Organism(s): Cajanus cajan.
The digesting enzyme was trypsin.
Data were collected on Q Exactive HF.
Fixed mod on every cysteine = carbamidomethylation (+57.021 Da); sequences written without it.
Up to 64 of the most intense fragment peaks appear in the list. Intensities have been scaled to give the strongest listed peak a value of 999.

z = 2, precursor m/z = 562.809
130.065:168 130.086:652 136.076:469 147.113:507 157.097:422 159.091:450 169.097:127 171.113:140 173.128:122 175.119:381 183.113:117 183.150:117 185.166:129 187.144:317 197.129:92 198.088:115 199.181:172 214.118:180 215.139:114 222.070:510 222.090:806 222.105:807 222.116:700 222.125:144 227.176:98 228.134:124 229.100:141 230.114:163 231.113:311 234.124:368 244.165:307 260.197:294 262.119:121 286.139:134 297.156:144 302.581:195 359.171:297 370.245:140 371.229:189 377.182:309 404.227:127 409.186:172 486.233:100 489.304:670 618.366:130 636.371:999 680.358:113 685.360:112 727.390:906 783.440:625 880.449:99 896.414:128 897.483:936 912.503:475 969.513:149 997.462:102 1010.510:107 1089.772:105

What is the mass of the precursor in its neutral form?
Mass (neutral) 1123.603 Da, computed as (m/z − 1.00728) × 2.

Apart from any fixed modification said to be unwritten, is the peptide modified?
Modifications to report: none.

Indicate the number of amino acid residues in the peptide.
10 residues.

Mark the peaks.
147.113	y1+
260.197	y2+
489.304	y4+
636.371	y5+
783.440	y6+
897.483	y7+
228.134	b3+
130.086	y1-NH3+
370.245	y3-H2O+
371.229	y3-NH3+
618.366	y5-H2O+
880.449	y7-NH3+
359.171	int FTQ-H2O
377.182	int FTQ
409.186	int NFF

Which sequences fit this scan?
AGVNFFTQIK (high)

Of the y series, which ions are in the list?
y1, y2, y4, y5, y6 and y7.

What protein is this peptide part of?
methylmalonate-semialdehyde dehydrogenase (CoA acylating) (KK1_023634, A0A151T2I2), residues 538 to 547.

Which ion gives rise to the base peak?
m/z 636.371 corresponds to y5+, i.e. the last 5 residues (FTQIK), charge 1+.

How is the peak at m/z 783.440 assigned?
Ion y6+ is the peak at m/z 783.440: the last 6 residues (FFTQIK), charge 1+.